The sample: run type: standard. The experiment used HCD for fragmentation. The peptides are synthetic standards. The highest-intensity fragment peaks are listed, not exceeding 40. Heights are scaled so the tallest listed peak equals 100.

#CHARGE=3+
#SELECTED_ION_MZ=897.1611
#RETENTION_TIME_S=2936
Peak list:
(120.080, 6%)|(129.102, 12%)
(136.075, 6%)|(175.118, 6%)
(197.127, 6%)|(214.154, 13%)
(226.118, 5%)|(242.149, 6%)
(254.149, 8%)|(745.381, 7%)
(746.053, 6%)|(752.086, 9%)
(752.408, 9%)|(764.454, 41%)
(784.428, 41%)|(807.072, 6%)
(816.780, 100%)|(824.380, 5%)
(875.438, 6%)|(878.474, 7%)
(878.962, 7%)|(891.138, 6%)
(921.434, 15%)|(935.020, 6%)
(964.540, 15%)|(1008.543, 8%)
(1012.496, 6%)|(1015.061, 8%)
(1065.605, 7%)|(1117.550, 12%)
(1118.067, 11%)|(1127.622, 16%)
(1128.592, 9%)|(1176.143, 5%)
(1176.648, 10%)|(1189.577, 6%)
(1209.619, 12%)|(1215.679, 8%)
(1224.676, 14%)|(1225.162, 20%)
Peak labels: y22^3+ (816.78); y21^3+ (784.43); y13^2+ (764.45); y20^2+ (1127.62); y17^2+ (964.54); y22^2+ (1224.68); a2 (214.15); y21^2+ iso1 (1176.65); y18^2+ (1015.06); y22-H2O^2+ (1215.68); b7-NH3 (745.38); y1 (175.12); immonium F (120.08); b2 (242.15); y21^2+ (1176.14)
Peptide: QIPPPQTPSTDPQTLPLSFRSLLR
Estimated confidence: 90%
Molecular formula: C121H197N33O36
Intensity explained: 59%
Precursor neutral mass: 2688.461 Da